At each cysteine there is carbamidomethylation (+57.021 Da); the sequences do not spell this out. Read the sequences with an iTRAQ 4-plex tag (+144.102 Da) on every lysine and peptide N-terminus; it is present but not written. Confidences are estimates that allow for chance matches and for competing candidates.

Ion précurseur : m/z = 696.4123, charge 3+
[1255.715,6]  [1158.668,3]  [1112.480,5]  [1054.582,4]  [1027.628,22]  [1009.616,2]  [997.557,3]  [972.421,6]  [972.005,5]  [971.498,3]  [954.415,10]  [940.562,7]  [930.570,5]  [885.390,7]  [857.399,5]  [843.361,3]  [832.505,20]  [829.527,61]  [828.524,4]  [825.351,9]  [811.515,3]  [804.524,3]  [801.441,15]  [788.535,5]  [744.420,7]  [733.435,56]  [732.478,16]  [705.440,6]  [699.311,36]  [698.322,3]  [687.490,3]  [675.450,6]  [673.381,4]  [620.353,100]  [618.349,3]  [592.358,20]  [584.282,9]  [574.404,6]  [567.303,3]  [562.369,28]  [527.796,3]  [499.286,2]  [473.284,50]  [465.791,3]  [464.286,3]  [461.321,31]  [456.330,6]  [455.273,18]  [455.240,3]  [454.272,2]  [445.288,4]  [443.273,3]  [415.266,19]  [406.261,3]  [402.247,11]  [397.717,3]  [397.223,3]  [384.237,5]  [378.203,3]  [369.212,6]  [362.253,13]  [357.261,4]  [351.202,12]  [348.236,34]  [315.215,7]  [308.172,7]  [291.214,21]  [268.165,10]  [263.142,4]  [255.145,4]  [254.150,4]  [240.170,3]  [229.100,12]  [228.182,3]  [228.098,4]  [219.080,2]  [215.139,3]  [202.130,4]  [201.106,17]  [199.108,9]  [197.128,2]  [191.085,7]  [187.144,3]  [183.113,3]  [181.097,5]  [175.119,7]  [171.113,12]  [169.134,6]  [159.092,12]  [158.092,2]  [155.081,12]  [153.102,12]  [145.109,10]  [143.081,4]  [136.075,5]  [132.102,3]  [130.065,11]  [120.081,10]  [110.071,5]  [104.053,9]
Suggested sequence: GISAFLVPMPTPGLTLGK
ID confidence: 0.99
Other possibilities: none
Mods: only the fixed ones; Error: +2.2 ppm; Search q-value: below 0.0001; Protein match: Short-chain specific acyl-CoA dehydrogenase, mitochondrial (Acads, Q07417); Organism: Mus musculus
Labelled peaks: M immonium 104.053; F immonium 120.081; whole tag 145.109; internal PG 155.081; internal VP-CO 169.134; internal GL 171.113; internal PT-H2O 181.097; internal LT-CO 187.144; internal VP 197.128; internal PT 199.108; internal PM-CO 201.106; b1 202.130; internal LT 215.139; internal PM 229.100; internal PGL 268.165; y1 291.214; b2 315.215; y2 348.236; internal TPGL 369.212; b3-H2O 384.237; b3 402.247; y7-H2O^2+ 406.261; y7^2+ 415.266; a4 445.288; b4-H2O 455.273; y3 461.321; y8^2+ 465.791; b4 473.284; y4 562.369; a5 592.358; b5 620.353; y5 675.450; a6 705.440; y6 732.478; b6 733.435; y7-H2O 811.515; y7 829.527; b7 832.505; y8 930.570; y9-H2O 1009.616; y9 1027.628; y10 1158.668; y11 1255.715

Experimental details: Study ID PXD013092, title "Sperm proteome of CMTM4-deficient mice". The sample was taken from Mus musculus. Recorded for this sample: material: sperm; itraq mix: Cmtm4 knockout and wild type. Protein digestion was performed with trypsin. The mass spectrometer used for acquisition was Q Exactive.